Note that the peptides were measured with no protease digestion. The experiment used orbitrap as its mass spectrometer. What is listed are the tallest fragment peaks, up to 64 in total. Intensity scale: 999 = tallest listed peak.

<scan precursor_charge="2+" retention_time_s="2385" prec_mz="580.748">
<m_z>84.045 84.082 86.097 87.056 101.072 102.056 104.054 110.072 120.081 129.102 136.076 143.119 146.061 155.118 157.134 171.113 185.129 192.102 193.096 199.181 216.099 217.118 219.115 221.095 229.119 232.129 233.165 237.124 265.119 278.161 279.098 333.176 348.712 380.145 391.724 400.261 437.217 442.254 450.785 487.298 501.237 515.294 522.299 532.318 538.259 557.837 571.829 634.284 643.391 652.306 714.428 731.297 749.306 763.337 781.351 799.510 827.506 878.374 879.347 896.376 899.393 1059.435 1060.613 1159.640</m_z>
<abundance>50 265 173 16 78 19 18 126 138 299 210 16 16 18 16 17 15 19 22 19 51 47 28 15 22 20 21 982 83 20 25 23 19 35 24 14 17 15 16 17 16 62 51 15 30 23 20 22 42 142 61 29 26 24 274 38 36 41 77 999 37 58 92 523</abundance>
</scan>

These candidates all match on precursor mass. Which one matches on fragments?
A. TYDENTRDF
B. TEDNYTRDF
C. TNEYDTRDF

A.

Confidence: secure, 99%
Peaks accounted for:
y7	896.376
a2	237.124
y6	781.351
Imm-Y	136.076
y5	652.306
Imm-F	120.081
b2	265.119
y7-NH3	879.347
y8	1059.435
int. NT	216.099
Imm-E-H2O	84.045
y7-H2O	878.374
b3	380.145
y4	538.259
int. YD	279.098
y6-H2O	763.337
y5-H2O	634.284
Imm-E	102.056
y3	437.217
Imm-N	87.056